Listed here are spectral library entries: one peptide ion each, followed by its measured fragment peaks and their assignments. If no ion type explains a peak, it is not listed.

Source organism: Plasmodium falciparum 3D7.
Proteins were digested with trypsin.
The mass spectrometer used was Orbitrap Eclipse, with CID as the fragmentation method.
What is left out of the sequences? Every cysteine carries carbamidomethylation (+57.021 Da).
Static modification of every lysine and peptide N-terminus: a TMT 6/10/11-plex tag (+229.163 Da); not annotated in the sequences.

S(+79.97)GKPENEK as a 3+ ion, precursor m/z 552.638
230.17[31.84] (whole tag);
357.24[15.73] (b3-H3PO4²⁺);
376.28[22.86] (y1);
397.17[16.29] (b1);
406.23[100.00] (b3²⁺);
423.23[5.32] (y5²⁺);
470.29[30.64] (b5-H3PO4²⁺);
487.31[4.41] (y2-H2O);
505.32[7.78] (y2);
546.63[27.46] (prec-H2O³⁺);
546.97[41.64] (prec-NH3³⁺);
576.30[5.61] (b6²⁺);
591.83[7.37] (b7-H3PO4²⁺);
592.33[9.06] (b7-H3PO4²⁺ M+1);
619.36[27.39] (y3);
630.37[28.18] (y7²⁺);
630.87[39.96] (y7²⁺ M+1);
640.82[5.71] (b7²⁺);
641.32[8.06] (b7²⁺ M+1);
827.45[4.71] (y5-H2O);
845.46[65.73] (y5)
Estimated probability: 99%

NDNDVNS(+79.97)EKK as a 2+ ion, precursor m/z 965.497
376.28[12.21] (y1);
459.24[43.24] (b2);
572.86[26.43] (y6-H3PO4²⁺);
573.28[9.67] (b3);
671.28[8.82] (b4-NH3);
687.39[46.05] (y8-H3PO4²⁺);
688.31[100.00] (b4);
733.54[34.38] (y2);
736.39[12.97] (y8²⁺);
787.38[16.60] (b5);
862.58[21.20] (y3);
901.42[23.13] (b6);
931.60[27.82] (y4-H3PO4);
956.49[12.91] (prec-H2O²⁺);
956.99[16.88] (prec-NH3²⁺);
970.44[12.43] (b7-H3PO4);
1045.64[25.13] (y5-H3PO4);
1099.49[25.20] (b8-H3PO4);
1144.71[69.76] (y6-H3PO4);
1242.69[26.79] (y6);
1373.78[43.00] (y8-H3PO4);
1456.75[12.34] (b9-H3PO4);
1471.76[28.07] (y8)
Estimated probability: 99%

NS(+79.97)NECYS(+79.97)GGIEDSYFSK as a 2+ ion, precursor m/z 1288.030
376.28[7.30] (y1);
463.31[9.14] (y2);
610.38[8.16] (y3);
754.30[11.63] (b4);
842.46[6.70] (y5-H2O);
860.47[100.00] (y5);
914.33[7.59] (b5);
975.50[28.29] (y6);
1077.39[23.33] (b6);
1104.54[22.26] (y7);
1146.41[34.17] (b7-H3PO4);
1203.44[7.63] (b8-H3PO4);
1274.65[11.32] (y9);
1331.67[44.69] (y10);
1373.54[10.51] (b10-H3PO4);
1400.69[20.62] (y11-H3PO4);
1471.52[9.27] (b10);
1498.67[13.78] (y11);
1502.59[17.44] (b11-H3PO4);
1563.76[12.64] (y12-H3PO4);
1617.61[51.67] (b12-H3PO4);
1715.59[24.14] (b12);
1723.78[14.53] (y13-H3PO4);
1966.87[10.03] (y15-H3PO4)
Estimated probability: 99%

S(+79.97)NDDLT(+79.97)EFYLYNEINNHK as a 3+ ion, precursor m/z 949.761
376.28[91.30] (y1);
513.34[55.26] (y2);
528.26[41.44] (b3-H3PO4);
626.24[59.03] (b3);
627.38[29.74] (y3);
630.83[30.56] (y8²⁺);
631.33[44.00] (y8²⁺ M+1);
643.29[35.88] (b4-H3PO4);
687.38[34.66] (y9²⁺);
687.87[50.61] (y9²⁺ M+1);
741.27[82.27] (b4);
741.42[100.00] (y4);
854.35[29.38] (b5);
854.51[53.74] (y5);
898.46[27.34] (y12-NH3²⁺);
898.96[37.89] (y12-NH3²⁺ M+1);
906.96[25.74] (y12²⁺);
937.39[34.72] (b6-H3PO4);
983.55[29.65] (y6);
1066.43[46.48] (b7-H3PO4);
1097.59[45.51] (y7);
1098.60[51.79] (y7 M+1);
1213.50[37.67] (b8-H3PO4);
1260.66[38.82] (y8);
1261.66[46.42] (y8 M+1)
Estimated probability: 99%